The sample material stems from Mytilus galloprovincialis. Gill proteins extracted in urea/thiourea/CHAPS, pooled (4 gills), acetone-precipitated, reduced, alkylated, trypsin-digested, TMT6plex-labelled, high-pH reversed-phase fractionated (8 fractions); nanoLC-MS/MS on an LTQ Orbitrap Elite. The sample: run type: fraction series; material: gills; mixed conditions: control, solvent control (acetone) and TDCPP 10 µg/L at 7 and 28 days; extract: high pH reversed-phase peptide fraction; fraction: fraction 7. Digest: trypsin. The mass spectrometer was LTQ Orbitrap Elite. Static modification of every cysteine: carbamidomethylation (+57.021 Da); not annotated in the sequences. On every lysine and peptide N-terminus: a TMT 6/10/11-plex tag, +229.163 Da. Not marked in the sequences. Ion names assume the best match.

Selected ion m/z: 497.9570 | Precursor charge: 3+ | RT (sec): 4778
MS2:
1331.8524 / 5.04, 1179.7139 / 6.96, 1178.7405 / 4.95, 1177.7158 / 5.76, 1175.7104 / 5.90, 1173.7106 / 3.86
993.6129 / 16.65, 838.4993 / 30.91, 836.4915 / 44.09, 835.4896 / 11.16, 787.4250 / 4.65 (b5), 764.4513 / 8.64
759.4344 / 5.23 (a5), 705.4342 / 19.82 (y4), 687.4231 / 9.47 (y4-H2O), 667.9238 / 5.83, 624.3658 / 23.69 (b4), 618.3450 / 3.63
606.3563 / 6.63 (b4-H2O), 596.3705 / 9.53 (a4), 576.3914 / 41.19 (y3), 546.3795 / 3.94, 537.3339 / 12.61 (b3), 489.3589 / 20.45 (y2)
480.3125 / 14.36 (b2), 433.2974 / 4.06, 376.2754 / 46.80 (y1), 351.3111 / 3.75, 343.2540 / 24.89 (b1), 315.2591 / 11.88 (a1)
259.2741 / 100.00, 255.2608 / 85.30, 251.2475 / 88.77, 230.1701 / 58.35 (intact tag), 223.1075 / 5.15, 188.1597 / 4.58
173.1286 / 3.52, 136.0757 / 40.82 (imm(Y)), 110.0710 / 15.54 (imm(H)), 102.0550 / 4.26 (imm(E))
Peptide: LHGSYESLK (confident, 99%)
Calculated monoisotopic mass: 1490.8499 Da; Intensity explained: 45%; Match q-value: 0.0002; Protein match: Calpain, invertebrate (MGAL_10B085742, A0A8B6BV54); Residues: 85-93; Species: Mytilus galloprovincialis; Order taken from the database: none